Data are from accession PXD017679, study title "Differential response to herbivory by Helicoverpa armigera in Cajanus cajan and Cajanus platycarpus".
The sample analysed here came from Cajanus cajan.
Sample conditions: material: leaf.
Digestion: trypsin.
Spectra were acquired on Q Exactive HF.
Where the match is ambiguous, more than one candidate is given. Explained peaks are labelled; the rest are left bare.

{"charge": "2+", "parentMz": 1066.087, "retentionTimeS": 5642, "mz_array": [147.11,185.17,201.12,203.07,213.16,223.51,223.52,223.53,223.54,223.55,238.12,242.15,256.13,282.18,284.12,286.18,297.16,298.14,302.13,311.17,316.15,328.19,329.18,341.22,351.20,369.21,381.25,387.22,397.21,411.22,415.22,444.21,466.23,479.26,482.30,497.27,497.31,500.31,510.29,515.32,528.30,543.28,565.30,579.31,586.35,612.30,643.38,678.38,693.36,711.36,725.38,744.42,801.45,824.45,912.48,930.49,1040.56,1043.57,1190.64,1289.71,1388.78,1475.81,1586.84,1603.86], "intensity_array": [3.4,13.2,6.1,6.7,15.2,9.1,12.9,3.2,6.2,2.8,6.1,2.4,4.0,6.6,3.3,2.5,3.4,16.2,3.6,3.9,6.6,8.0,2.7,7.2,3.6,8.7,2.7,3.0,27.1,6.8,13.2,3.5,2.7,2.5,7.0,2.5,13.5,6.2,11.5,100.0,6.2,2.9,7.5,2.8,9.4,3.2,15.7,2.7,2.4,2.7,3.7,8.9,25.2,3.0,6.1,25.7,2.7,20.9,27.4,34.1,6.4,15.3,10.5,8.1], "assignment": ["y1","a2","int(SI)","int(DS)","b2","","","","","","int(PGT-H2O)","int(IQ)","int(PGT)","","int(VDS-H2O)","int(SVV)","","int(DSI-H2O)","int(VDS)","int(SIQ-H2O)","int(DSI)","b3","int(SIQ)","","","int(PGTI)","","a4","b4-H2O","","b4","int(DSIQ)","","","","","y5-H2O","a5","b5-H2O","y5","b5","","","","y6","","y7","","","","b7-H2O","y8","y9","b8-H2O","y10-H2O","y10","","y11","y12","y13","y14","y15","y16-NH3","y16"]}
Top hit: IVDSIQSVVFIEGTGAPGTIK
P(correct): 99%
Alternative assignments: nothing close
Modified residues: none; Theoretical neutral mass: 2130.1572 Da; Bond coverage: 16 of 20; Precursor neutral mass: 2130.159 Da